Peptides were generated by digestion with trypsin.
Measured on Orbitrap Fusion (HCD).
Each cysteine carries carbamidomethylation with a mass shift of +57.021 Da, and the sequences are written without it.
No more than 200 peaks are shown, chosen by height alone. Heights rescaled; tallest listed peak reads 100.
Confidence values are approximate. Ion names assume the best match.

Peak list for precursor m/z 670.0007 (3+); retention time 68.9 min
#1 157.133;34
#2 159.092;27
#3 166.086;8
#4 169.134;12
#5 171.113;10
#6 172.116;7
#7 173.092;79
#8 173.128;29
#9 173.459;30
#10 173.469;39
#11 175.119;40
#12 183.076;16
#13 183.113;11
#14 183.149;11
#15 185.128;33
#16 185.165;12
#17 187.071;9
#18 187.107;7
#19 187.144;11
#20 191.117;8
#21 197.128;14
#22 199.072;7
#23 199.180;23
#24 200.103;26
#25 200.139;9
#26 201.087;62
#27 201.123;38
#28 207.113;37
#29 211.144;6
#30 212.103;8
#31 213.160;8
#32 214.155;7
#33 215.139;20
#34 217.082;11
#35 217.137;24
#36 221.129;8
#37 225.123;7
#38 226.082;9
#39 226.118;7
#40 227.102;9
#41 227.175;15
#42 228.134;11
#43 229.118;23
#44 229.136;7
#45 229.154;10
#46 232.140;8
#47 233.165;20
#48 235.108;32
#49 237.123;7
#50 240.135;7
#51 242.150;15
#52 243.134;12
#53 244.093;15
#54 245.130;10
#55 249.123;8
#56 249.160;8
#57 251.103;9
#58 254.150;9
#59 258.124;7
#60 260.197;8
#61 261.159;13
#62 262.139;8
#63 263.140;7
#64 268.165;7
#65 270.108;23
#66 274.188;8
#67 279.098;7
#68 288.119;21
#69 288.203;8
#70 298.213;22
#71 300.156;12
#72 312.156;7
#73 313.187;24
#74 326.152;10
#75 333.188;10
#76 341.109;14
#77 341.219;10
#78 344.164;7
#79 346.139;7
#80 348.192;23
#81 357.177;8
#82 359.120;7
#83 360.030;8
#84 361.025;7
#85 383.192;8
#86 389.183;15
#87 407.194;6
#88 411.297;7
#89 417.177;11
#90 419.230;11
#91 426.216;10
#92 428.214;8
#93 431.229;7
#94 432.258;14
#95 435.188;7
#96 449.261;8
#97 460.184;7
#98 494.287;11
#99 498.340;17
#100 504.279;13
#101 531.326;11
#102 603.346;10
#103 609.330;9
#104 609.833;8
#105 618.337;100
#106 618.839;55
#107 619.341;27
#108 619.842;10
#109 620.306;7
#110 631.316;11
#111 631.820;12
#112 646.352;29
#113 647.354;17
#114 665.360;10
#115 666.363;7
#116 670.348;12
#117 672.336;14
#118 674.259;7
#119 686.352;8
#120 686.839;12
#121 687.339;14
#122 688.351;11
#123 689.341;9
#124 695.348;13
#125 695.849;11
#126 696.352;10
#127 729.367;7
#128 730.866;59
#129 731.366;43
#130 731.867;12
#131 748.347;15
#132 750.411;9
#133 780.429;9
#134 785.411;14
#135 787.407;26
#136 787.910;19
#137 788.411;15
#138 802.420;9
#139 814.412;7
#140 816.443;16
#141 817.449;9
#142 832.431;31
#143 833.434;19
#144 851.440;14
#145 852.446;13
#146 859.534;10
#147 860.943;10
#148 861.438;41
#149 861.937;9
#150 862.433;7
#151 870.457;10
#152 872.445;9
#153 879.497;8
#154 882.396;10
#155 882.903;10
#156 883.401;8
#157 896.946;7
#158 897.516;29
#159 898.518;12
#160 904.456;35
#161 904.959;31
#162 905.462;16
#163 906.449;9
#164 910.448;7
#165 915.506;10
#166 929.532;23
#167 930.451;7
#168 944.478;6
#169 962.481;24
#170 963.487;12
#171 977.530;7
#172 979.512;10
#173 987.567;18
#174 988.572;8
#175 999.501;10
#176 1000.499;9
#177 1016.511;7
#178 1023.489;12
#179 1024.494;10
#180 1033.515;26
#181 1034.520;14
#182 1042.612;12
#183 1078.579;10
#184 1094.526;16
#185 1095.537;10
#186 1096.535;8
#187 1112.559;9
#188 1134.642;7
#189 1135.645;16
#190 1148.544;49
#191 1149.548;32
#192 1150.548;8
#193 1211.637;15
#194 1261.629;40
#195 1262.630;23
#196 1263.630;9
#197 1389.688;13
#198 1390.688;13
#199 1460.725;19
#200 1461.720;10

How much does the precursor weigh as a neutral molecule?
Evaluating 3 × (m/z − 1.00728) gives 2006.980 Da.

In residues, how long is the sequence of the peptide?
The peptide has 18 residues.

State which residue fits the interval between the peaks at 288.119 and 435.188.
The gap amounts to 147.069; the matching residue is phenylalanine (F) at residue mass 147.068.

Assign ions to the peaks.
a2+ = 173.092, b2-H2O+ = 183.076, y3-NH3++ = 187.107, b2+ = 201.087, y2+ = 262.139, b3-H2O+ = 270.108, b3+ = 288.119, internal IDA = 300.156, internal IAQ = 313.187, internal EDN-H2O = 341.109, internal SFI = 348.192, internal QID = 357.177, internal EDN = 359.120, a4+ = 407.194, b4-H2O+ = 417.177, internal SFIA = 419.230, internal AQID = 428.214, b4+ = 435.188, y4+ = 504.279, y11++ = 631.316, y11++ M+1 = 631.820, y12-NH3++ = 686.839, y12-NH3++ M+1 = 687.339, y12++ = 695.348, y12++ M+1 = 695.849, y12++ M+2 = 696.352, y13++ = 730.866, y13++ M+1 = 731.366, y13++ M+2 = 731.867, y6+ = 748.347, y14++ = 787.407, y14++ M+1 = 787.910, y14++ M+2 = 788.411, y15++ = 860.943, y7+ = 861.438, y7+ M+1 = 862.433, y16++ = 904.456, y16++ M+1 = 904.959, y16++ M+2 = 905.462, y8-H2O+ = 944.478, y8+ = 962.481, y8+ M+1 = 963.487, y9+ = 1033.515, y9+ M+1 = 1034.520, y10+ = 1148.544, y10+ M+1 = 1149.548, y10+ M+2 = 1150.548, y11+ = 1261.629, y11+ M+1 = 1262.630, y11+ M+2 = 1263.630, b13+ = 1389.688, b13+ M+1 = 1390.688, y13+ = 1460.725, y13+ M+1 = 1461.720

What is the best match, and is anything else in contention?
* AESFIAQIDATLEDNKDK (0.99)

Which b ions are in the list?
b2, b3, b4 and b13.

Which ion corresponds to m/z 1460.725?
Peak at m/z 1460.725, assigned y13+: the last 13 residues (AQIDATLEDNKDK), charge 1+.

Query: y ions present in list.
y2, y4, y6, y7, y8, y9, y10, y11, y12, y13, y14, y15 and y16.

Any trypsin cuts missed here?
1, on the C-terminal side of K16.